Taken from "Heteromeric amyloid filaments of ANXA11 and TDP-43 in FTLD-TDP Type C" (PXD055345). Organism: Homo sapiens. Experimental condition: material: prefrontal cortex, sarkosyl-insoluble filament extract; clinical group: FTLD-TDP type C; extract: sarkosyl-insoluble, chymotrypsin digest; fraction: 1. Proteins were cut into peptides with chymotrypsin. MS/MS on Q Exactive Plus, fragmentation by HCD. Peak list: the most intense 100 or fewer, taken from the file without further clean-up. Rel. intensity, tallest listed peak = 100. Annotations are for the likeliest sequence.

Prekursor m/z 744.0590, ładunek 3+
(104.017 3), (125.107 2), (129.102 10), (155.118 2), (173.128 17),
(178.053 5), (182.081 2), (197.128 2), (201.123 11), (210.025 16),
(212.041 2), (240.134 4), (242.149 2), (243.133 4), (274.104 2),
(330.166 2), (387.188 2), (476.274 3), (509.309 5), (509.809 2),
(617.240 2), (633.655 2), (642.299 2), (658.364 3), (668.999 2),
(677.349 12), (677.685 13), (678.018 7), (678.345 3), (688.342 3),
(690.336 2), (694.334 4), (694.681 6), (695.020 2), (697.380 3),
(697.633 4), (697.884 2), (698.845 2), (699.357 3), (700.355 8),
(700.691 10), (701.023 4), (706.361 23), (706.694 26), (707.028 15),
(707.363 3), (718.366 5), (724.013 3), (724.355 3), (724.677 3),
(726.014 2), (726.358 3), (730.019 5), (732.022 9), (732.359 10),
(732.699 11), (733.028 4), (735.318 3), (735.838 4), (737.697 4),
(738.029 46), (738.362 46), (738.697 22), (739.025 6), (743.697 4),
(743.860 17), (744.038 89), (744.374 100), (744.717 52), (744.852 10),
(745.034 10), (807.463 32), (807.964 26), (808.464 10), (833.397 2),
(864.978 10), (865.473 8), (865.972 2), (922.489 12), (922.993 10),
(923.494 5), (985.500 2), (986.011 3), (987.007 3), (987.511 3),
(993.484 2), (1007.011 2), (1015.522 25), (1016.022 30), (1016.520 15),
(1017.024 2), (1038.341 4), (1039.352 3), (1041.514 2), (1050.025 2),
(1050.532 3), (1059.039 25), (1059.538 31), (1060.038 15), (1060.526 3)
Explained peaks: a2 at 173.128 | b2 at 201.123 | b3-18 at 240.134 | y2-18 at 243.133 | int SGE at 274.104 | b4 at 387.188 | y4 at 476.274 | y8^2 at 509.309 | y8^2 13C at 509.809 | b6 at 617.240 | y17^3 at 677.349 | y17^3 13C at 677.685 | y17^3 13C2 at 678.018 | y18^3 at 706.361 | y18^3 13C at 706.694 | y18^3 13C2 at 707.028 | y18^3 13C3 at 707.363 | y13^2 at 807.463 | y13^2 13C at 807.964 | y13^2 13C2 at 808.464 | y14^2 at 864.978 | y14^2 13C at 865.473 | y14^2 13C2 at 865.972 | y15^2 at 922.489 | y15^2 13C at 922.993 | y15^2 13C2 at 923.494 | b17^2 at 985.500 | b17^2 13C at 986.011 | y16^2 at 987.007 | y16^2 13C at 987.511 | y17^2 at 1015.522 | y17^2 13C at 1016.022 | y17^2 13C2 at 1016.520 | y17^2 13C3 at 1017.024 | b18-17^2 at 1041.514 | b18^2 at 1050.025 | y18-17^2 at 1050.532 | y18^2 at 1059.039 | y18^2 13C at 1059.538 | y18^2 13C2 at 1060.038
Assignment: LSGEDDPEKIEERKKSKEL - near certain
PTMs: none
Theoretical neutral mass: 2229.1489 Da
Mass error: +2.8 ppm
Share of listed intensity explained: 42%
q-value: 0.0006
Order taken from the database: P7-E11, E12-K15, S16-K17